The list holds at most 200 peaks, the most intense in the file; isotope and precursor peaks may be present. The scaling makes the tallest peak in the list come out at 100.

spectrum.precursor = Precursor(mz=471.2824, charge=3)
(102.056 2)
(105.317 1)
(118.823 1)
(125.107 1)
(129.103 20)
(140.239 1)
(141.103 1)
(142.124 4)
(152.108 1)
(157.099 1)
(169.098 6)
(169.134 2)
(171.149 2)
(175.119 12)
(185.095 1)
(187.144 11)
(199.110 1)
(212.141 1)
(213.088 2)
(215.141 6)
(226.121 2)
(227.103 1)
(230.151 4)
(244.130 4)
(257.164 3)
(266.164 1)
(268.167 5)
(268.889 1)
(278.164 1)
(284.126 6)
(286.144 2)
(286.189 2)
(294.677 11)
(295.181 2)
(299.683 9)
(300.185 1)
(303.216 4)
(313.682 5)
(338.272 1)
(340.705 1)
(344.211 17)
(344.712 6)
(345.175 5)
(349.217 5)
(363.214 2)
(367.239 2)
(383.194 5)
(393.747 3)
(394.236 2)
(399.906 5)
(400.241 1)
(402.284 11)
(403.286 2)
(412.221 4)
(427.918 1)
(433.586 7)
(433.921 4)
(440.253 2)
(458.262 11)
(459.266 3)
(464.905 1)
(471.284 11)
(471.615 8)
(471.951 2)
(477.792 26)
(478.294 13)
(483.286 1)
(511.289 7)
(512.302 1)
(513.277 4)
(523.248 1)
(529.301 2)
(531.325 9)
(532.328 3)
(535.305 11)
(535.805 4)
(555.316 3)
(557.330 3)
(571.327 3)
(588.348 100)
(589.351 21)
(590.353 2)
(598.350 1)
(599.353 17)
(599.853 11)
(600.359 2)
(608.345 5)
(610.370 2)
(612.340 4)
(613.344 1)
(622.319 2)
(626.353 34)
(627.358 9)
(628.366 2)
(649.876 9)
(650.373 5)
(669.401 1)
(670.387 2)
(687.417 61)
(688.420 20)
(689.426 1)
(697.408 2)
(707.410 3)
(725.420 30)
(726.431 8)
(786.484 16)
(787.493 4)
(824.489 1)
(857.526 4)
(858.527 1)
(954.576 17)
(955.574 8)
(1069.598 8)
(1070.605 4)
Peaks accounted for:
175.119  y1
303.216  y2
152.108  y2²⁺
402.284  y3
531.325  y4
266.164  y4²⁺
588.348  y5
294.677  y5²⁺
687.417  y6
344.211  y6²⁺
786.484  y7
393.747  y7²⁺
857.526  y8
954.576  y9
477.792  y9²⁺
1069.598  y10
535.305  y10²⁺
599.353  y11²⁺
399.906  y11³⁺
649.876  y12²⁺
433.586  y12³⁺
215.141  b2
458.262  b4
555.316  b5
278.164  b5²⁺
626.353  b6
313.682  b6²⁺
725.420  b7
363.214  b7²⁺
824.489  b8
286.189  y2-NH3
257.164  y4-H2O²⁺
571.327  y5-NH3
669.401  y6-H2O
670.387  y6-NH3
440.253  b4-H2O
608.345  b6-H2O
707.410  b7-H2O
187.144  a2
471.284  parent³⁺
129.103  internal-VG-CO
141.103  internal-PA-CO
157.099  internal-VG
169.098  internal-PA
212.141  internal-TK-H2O
213.088  internal-DP
230.151  internal-TK
244.130  internal-KD
268.167  internal-PAV
284.126  internal-DPA
345.175  internal-TKD
383.194  internal-DPAV
412.221  internal-KDPA
102.056  immonium E
295.181  y5²⁺ iso1
344.712  y6²⁺ iso1
400.241  y11³⁺ iso1
403.286  y3 iso1
433.921  y12³⁺ iso1
459.266  b4 iso1
471.615  parent³⁺ iso1
471.951  parent³⁺ iso2
478.294  y9²⁺ iso1
532.328  y4 iso1
535.805  y10²⁺ iso1
589.351  y5 iso1
590.353  y5 iso2
599.853  y11²⁺ iso1
600.359  y11²⁺ iso2
627.358  b6 iso1
628.366  b6 iso2
650.373  y12²⁺ iso1
688.420  y6 iso1
689.426  y6 iso2
787.493  y7 iso1
858.527  y8 iso1
955.574  y9 iso1
1070.605  y10 iso1
Rank 1: LTKDPAVVGEVKR
Confidence: 99%
Molecular formula: C62H110N18O19; Monoisotopic mass: 1410.8195 Da; Error: +4.2 ppm; Explained intensity: 89%; Neutral mass: 1410.825 Da

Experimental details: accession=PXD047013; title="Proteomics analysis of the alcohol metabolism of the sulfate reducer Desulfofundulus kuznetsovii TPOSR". The analysed material came from Desulfofundulus sp. TPOSR. Recorded for this sample: strain: TPOSR (DSM 110707); genome: GCF_011393055.1; material: cells; treatment: lactate (20 mM) as electron donor; time: mid-exponential phase. The proteins were cleaved with trypsin. The instrument in this experiment was Orbitrap Exploris 480; ions were fragmented by HCD.